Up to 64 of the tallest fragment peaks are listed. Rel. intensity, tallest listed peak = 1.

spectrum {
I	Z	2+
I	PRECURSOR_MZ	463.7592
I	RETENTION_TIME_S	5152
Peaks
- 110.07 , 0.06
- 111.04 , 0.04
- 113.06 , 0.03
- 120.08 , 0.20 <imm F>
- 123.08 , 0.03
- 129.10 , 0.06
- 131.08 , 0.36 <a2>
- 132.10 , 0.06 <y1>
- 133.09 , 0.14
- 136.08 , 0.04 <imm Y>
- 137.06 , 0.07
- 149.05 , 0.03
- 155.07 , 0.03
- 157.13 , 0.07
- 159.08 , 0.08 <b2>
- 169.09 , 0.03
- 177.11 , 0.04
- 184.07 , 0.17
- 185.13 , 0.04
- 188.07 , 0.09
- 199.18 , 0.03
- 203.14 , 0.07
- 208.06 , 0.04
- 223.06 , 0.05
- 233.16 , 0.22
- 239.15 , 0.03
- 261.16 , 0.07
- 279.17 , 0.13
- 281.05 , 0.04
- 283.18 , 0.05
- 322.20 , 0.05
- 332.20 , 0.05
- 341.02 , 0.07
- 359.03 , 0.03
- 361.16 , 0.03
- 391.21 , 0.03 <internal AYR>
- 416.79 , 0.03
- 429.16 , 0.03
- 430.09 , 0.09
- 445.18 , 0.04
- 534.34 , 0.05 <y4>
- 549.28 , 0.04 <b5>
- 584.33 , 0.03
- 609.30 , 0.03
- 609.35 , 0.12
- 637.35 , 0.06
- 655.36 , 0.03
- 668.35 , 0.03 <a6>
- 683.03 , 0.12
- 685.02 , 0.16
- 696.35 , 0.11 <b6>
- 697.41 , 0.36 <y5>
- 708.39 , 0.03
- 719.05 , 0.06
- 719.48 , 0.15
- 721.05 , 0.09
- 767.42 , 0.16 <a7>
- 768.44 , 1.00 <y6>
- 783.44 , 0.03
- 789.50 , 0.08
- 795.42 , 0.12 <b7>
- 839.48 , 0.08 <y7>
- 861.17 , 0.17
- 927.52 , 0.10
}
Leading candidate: SAAYRFVL (99%)
Calculated monoisotopic mass: 925.5022 Da
From protein: Bestrophin-2a (BEST2, Q8NFU1)
Protein's organism: Homo sapiens

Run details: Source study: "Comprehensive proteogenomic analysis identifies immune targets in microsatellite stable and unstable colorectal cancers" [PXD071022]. Sample organism: Homo sapiens. Conditions of this sample: material: primary tumor tissue (colon); clinical group: colorectal signet ring cell carcinoma; extract: HLA class I peptides (W6/32 immunoprecipitation). Note that the peptides were measured with no protease digestion. What were the spectra measured on? Orbitrap Ascend.